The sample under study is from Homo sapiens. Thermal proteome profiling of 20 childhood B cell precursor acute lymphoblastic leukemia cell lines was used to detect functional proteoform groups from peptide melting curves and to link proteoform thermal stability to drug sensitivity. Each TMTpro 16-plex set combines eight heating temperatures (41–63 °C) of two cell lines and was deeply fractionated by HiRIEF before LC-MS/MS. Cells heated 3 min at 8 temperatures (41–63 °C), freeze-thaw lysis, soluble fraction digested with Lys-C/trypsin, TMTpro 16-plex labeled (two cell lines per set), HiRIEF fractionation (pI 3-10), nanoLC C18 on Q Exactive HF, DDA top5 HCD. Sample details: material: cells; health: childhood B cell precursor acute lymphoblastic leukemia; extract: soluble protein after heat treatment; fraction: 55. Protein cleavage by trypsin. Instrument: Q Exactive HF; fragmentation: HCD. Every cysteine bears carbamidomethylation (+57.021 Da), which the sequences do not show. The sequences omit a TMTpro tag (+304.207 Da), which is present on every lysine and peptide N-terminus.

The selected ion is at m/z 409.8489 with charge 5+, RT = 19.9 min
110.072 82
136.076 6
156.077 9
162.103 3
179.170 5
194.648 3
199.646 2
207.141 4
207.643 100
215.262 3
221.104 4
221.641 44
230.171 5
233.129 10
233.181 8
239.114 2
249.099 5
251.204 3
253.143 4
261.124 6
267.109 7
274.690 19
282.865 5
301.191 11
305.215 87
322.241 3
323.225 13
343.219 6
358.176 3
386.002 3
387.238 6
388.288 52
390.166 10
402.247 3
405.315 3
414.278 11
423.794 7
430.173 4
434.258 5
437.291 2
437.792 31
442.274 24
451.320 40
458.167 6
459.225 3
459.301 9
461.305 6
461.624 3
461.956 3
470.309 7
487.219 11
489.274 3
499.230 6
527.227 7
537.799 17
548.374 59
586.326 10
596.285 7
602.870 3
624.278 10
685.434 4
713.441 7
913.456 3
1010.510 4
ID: HKPPYEHPK [0.99]
Modifications: only the fixed ones; Formula: C77[13C]21H152N18[15N]6O22; Theoretical neutral mass: 2044.2040 Da; Matched intensity: 61%; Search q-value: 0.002; Source protein: UDP-N-acetylglucosamine--peptide N-acetylglucosaminyltransferase 110 kDa subunit (OGT, O15294); Organism: Homo sapiens; Peptide ends: one end was not made by the enzyme
Fragment annotation:
110.072 82 imm H
136.076 6 imm Y
156.077 9 ?
162.103 3 ?
179.170 5 ?
194.648 3 ?
199.646 2 ?
207.141 4 ?
207.643 100 ?
215.262 3 ?
221.104 4 ?
221.641 44 b1(2+)
230.171 5 ?
233.129 10 int PY-CO
233.181 8 ?
239.114 2 int EH-CO
249.099 5 int EH-H2O
251.204 3 ?
253.143 4 ?
261.124 6 int PY
267.109 7 int EH
274.690 19 y2(2+)
282.865 5 ?
301.191 11 ?
305.215 87 tag ion
322.241 3 ?
323.225 13 ?
343.219 6 y3(2+)
358.176 3 int PPY
386.002 3 ?
387.238 6 ?
388.288 52 ?
390.166 10 int PYE
402.247 3 ?
405.315 3 ?
414.278 11 a1
423.794 7 ?
430.173 4 int YEH
434.258 5 ?
437.291 2 ?
437.792 31 b2(2+)
442.274 24 b1
451.320 40 y1
458.167 6 ?
459.225 3 ?
459.301 9 ?
461.305 6 ?
461.624 3 ?
461.956 3 ?
470.309 7 ?
487.219 11 int PPYE
489.274 3 y5(2+)
499.230 6 ?
527.227 7 int PYEH
537.799 17 y6(2+)
548.374 59 y2
586.326 10 y7(2+)
596.285 7 ?
602.870 3 ?
624.278 10 int PPYEH
685.434 4 y3
713.441 7 ?
913.456 3 ?
1010.510 4 ?